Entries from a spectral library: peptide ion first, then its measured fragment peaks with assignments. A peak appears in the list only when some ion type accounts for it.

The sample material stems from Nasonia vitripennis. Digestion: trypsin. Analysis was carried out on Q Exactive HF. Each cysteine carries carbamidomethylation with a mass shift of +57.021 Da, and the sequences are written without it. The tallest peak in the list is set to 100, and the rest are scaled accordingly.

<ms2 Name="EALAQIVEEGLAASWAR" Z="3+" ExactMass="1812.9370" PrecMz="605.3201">
<moz>157.133 159.076 159.092 173.092 175.119 185.129 185.164 201.087 201.123 213.159 229.119 241.081 242.149 246.155 259.092 296.159 313.187 314.170 316.113 367.195 432.235 495.253 513.264 519.267 590.304 608.336 626.352 661.341 707.413 725.417 774.428 831.445 854.463 960.488 1040.516 1089.532</moz>
<height>10.2 9.6 12.3 10.0 28.2 8.4 18.3 15.2 20.0 10.3 11.6 8.6 11.9 8.5 11.1 13.9 10.5 13.3 9.6 14.1 17.9 12.7 13.4 57.4 91.7 25.7 19.5 100.0 14.4 10.7 13.2 35.5 12.4 18.7 16.4 25.3</height>
<assignment>"internal AL-CO" "internal AS" "imm(W)" "a2" "y1" "internal AL" "internal IV-CO" "b2" "internal VE-CO" "internal IV" "internal VE" "internal EE-H2O" "internal QI" "y2" "internal EE" "b3-H2O" "internal LAQ" "b3" "internal EEG" "b4-H2O" "y3" "b5-H2O" "b5" "y4" "y5" "b6-H2O" "b6" "y6" "b7-H2O" "b7" "y7" "y8" "b8" "y9" "b10" "y10"</assignment>
</ms2>
Estimated probability: 99%